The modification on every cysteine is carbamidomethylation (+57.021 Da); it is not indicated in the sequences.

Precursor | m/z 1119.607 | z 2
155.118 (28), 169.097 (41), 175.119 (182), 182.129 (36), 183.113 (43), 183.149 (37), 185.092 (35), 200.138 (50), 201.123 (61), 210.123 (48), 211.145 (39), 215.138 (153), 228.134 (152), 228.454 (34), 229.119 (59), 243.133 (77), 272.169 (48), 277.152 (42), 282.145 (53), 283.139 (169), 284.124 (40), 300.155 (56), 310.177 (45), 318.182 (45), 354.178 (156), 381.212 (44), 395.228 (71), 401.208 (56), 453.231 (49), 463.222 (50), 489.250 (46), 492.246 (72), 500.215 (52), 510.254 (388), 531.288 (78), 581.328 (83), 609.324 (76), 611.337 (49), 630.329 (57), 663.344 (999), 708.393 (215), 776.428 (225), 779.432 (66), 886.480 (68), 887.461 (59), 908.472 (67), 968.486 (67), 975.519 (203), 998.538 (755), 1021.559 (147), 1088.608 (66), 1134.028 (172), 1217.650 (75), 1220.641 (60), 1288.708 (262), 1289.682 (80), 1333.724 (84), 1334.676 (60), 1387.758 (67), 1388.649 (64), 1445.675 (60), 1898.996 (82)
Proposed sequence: ELPPSLDVVAELAQLPGQAYK
P(correct): 99%
Modified residues: none
Elemental formula: C102H164N24O32
Calculated monoisotopic mass: 2237.1943 Da
Bonds covered: 10 of 20
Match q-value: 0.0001
Neutral mass: 2237.199 Da
Peak assignments: 183.113 is internal-SL-H2O | 183.149 is internal-LP-CO | 185.092 is internal-PS | 201.123 is internal-SL | 211.145 is internal-LP | 215.138 is a2 | 229.119 is internal-LD | 243.133 is b2 | 282.145 is internal-PPS | 283.139 is internal-PGQ | 300.155 is internal-VAE | 310.177 is y2 | 354.178 is internal-PGQA | 381.212 is y3 | 395.228 is internal-LPPS | 492.246 is y4-NH3 | 510.254 is internal-PPSLD | 609.324 is y11^2+ | 611.337 is internal-PSLDVV | 663.344 is y6 | 776.428 is y7 | 887.461 is y8-NH3 | 975.519 is y9 | 998.538 is y19^2+ | 1021.559 is b10 | 1088.608 is y10 | 1217.650 is y11 | 1387.758 is y13 | 1898.996 is y18

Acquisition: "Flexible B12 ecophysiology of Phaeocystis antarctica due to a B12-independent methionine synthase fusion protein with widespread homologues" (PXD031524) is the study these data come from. Organism: Phaeocystis antarctica. Protein cleavage by trypsin. Spectra were acquired on Q Exactive.